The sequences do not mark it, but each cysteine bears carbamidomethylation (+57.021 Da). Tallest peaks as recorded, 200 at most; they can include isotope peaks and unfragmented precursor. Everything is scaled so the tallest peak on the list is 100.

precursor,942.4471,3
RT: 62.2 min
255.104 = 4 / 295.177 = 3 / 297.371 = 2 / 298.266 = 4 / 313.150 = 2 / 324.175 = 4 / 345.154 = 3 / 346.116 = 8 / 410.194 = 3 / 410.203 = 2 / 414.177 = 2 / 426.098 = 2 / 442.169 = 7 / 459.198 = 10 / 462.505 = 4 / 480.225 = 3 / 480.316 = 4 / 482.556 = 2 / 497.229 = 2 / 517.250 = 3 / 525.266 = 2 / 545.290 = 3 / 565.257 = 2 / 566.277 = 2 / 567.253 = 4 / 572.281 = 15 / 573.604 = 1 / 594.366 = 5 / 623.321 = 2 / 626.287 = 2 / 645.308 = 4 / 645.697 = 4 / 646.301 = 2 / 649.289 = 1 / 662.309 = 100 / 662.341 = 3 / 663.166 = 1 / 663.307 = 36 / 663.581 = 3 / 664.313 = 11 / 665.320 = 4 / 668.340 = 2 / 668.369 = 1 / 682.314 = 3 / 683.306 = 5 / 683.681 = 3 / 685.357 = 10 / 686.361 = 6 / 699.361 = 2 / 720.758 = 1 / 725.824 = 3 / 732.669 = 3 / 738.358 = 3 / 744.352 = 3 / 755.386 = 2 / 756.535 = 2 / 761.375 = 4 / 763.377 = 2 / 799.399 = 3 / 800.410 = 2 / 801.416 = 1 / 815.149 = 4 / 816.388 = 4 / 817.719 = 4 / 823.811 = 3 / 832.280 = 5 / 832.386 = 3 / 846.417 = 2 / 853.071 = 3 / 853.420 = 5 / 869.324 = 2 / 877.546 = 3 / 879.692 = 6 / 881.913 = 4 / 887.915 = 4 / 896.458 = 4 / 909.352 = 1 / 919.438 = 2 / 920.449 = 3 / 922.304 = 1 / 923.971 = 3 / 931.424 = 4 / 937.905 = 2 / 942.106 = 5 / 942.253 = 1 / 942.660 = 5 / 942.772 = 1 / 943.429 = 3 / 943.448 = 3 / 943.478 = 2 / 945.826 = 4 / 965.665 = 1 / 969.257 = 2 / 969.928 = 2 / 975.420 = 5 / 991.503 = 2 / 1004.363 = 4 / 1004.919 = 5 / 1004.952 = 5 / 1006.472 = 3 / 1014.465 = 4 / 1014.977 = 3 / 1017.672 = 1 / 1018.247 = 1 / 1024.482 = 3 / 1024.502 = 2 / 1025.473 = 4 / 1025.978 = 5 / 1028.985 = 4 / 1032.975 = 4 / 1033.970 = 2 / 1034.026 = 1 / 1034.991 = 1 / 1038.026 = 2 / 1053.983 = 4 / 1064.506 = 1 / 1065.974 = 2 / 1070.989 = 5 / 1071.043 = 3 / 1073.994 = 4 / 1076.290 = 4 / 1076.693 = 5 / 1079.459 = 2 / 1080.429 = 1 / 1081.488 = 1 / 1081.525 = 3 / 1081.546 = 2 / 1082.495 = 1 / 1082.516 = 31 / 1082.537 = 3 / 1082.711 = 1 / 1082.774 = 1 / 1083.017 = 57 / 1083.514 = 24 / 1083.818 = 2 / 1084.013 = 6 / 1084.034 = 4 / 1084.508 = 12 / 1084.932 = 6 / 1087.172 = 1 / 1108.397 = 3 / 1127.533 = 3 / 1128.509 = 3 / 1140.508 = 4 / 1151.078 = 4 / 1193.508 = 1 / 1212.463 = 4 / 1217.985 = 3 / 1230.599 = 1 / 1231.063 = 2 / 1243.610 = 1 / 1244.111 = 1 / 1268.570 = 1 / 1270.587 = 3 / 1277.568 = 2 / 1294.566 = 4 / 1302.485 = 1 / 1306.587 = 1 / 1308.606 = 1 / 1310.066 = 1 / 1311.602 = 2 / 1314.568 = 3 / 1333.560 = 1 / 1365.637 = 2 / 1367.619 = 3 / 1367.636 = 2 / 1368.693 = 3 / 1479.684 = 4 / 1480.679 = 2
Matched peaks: 565.257 y5; 662.309 y6; 761.375 y7; 1070.989 y19 2+; 1127.533 y20 2+; 346.116 b3; 459.198 b4; 572.281 b5; 799.399 b7; 896.458 b8; 1081.546 b10; 1032.975 b18 2+; 1082.516 b19 2+; 744.352 y7-NH3; 1268.570 y11-NH3; 442.169 b4-NH3; 668.340 b6-NH3; 1064.506 b10-NH3; 1073.994 b19-NH3 2+; 313.150 internal PQS; 345.154 internal CAI; 497.229 internal PPQSS; 663.307 y6 M+1; 664.313 y6 M+2; 665.320 y6 M+3; 800.410 b7 M+1; 801.416 b7 M+2
Peptide: NCAILINPQGPFSQCHQVVPPQSSF
Chance of being right: 90%
PTMs: only the fixed ones; Formula: C124H189N35O37S2; Share of listed intensity explained: 36%; Backbone bonds with an ion: 10 of 24; Cleavage: one end was not made by the enzyme

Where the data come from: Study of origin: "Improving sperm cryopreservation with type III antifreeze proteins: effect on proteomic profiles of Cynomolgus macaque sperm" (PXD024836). The sample: organism: Macaca fascicularis; material: sperm. Digestion of the proteins employed trypsin. Spectra were acquired on timsTOF Pro.